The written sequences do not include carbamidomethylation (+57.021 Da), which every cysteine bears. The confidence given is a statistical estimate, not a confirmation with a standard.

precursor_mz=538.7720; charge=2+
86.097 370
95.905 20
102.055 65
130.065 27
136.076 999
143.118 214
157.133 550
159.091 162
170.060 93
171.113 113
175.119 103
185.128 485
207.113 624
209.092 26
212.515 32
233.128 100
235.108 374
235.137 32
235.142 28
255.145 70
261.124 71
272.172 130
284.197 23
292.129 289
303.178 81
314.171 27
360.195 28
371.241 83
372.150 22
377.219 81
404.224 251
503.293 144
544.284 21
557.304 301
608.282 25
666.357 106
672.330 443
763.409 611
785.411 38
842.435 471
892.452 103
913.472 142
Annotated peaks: {"175.119": "y1 +R", "272.172": "y2 +P", "371.241": "y3 +V", "557.304": "y5 +GE", "672.330": "y6 +D", "785.411": "y7 +I", "842.435": "y8 +G", "913.472": "y9 +A", "235.108": "b2 +YA", "292.129": "b3 +G", "255.145": "y2-NH3", "207.113": "a2", "143.118": "int. GI-CO", "171.113": "int. GI", "86.097": "immonium L/I", "102.055": "immonium E", "136.076": "immonium Y"}
Possible sequences:
1. YAGIDGEVPR (confidence 0.99)
Error: -0.3 ppm
Backbone bonds with an ion: 8 of 9
Stretches of unproven order: G6-E7
Probably mixed in: ALEPYVTAGR (2+), giving b2 185.128, y3 303.178, b3 314.171, y4 404.224, y5 503.293, y6 666.357, y7 763.409, y8 892.452

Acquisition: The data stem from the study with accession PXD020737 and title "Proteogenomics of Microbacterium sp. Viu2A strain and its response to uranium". Organism(s): Microbacterium sp. Recorded for this sample: strain: Viu2A. Peptides were produced with trypsin as the protease. Spectra from Q Exactive HF.